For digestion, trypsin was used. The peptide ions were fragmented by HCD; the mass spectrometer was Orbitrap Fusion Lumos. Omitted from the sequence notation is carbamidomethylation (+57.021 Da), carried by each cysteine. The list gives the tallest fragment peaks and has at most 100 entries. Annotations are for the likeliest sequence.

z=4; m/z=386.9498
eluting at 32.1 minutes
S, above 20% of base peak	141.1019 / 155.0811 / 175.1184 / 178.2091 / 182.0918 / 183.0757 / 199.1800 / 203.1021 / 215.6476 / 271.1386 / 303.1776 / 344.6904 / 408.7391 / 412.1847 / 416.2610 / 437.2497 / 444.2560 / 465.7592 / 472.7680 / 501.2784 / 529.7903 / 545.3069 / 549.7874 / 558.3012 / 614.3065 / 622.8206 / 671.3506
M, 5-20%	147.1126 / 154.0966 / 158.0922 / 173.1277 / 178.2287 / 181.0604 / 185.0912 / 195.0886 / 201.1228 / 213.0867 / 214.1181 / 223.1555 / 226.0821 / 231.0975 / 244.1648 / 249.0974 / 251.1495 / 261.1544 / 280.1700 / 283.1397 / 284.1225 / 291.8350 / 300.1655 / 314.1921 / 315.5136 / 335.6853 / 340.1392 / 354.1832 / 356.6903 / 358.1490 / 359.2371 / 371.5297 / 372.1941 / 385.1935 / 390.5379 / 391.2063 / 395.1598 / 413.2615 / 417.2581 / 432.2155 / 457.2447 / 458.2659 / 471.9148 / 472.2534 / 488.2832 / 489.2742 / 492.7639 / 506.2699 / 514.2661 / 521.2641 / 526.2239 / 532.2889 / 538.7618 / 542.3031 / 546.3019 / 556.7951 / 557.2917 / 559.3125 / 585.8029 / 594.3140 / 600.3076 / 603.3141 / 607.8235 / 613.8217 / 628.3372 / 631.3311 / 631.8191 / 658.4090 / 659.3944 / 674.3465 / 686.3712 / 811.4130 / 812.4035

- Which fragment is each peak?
  y1-NH3 at 158.0922, y1 at 175.1184, b2-H2O at 182.0918, b2-NH3 at 183.0757, TE-CO internal at 203.1021, TE-H2O internal at 213.0867, y3++ at 215.6476, TE internal at 231.0975, y4++ at 280.1700, b3-H2O at 283.1397, b3-NH3 at 284.1225, y2-NH3 at 314.1921, y5-H2O++ at 335.6853, y5++ at 344.6904, b4-H2O at 412.1847, y3-NH3 at 413.2615, y6-NH3++ at 457.2447, y6++ at 465.7592, y7-NH3++ at 492.7639, y7++ at 501.2784, b5-H2O at 526.2239, y4-NH3 at 542.3031, y8-NH3++ at 549.7874, y8++ at 558.3012, y9-H2O++ at 613.8217, y9-NH3++ at 614.3065, y9++ at 622.8206, y5-NH3 at 671.3506

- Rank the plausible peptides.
  QATENAK[+114.0429]EEVRR
Reliability: near certain
Also possible: nothing close

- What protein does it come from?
  Elongation factor 1-gamma (EEF1G, P26641), residues 126 to 137.

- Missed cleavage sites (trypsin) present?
  Number missed: 1, directly after R11.

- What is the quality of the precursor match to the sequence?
  The calculated m/z comes out at 386.9498, for an error of -0.1 ppm.